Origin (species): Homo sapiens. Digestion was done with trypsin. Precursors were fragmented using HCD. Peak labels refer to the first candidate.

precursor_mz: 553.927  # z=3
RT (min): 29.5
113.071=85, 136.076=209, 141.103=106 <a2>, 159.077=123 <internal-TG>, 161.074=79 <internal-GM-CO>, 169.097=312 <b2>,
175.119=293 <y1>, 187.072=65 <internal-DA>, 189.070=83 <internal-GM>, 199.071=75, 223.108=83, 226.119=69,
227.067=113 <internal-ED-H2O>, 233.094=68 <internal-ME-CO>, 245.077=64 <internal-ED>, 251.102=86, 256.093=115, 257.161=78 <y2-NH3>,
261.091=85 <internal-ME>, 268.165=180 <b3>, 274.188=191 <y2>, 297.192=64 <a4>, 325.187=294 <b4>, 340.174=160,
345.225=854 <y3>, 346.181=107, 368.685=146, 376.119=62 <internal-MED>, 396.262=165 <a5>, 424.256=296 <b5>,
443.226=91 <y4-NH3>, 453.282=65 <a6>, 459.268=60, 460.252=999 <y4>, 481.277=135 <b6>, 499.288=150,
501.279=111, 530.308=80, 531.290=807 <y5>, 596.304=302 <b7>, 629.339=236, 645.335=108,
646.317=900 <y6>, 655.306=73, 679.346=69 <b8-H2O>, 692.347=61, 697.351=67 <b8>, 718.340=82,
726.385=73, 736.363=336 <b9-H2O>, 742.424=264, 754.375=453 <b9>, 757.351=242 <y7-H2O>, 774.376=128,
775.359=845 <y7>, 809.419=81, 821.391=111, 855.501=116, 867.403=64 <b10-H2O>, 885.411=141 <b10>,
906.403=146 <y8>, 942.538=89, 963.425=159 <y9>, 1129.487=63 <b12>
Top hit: PAVGVGDTGMEDAN[Deamidated]AVR (99%)
Chemical formula: C67H110N20O27S
Intensity explained: 76%
Cleavages seen: 15 of 16
Neutral mass: 1658.759 Da
Order not fixed by the main ion series: P1-A2